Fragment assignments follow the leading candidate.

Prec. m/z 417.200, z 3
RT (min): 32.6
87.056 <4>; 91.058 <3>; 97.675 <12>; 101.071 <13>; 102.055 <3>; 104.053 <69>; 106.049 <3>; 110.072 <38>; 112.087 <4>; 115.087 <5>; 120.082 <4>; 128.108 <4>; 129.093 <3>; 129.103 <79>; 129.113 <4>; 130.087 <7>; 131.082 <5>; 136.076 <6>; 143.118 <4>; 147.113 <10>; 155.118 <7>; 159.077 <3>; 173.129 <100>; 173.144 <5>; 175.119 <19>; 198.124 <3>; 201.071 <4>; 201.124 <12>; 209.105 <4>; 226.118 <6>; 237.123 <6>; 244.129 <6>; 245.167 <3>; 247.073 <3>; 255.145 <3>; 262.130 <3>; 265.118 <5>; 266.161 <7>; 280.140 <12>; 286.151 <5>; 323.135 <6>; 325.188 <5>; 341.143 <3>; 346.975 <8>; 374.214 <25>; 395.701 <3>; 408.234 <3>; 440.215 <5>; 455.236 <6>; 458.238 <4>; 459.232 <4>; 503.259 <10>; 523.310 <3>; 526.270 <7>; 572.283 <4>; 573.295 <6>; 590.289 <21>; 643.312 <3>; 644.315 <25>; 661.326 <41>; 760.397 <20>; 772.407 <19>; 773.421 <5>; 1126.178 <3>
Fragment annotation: 175.119: y(1) +R, 374.214: y(3) +AQ, 503.259: y(4) +E, 590.289: y(5) +S, 661.326: y(6) +A, 760.397: y(7) +V, 247.073: b(2) +MD, 286.151: y(2)-NH3, 572.283: y(5)-H2O, 643.312: y(6)-H2O, 101.071: imm(Q), 102.055: imm(E), 104.053: imm(M), 112.087: imm(R-NH3), 129.113: imm(R)
Candidates, best first: {"MDDKVASEAQR": 0.99}
PTMs: none; Chemical formula: C49H84N16O20S; Intensity explained: 33%; Backbone bonds with an ion: 7 of 10; Measured neutral mass: 1248.578 Da; Order not fixed by the main ion series: M1-D2, D3-K4, A9-Q10

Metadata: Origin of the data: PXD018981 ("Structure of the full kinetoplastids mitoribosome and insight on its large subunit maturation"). Organisms in this study: Leishmania tarentolae and Trypanosoma cruzi cruzi. Protein cleavage by trypsin. Instrument: Q Exactive, HCD.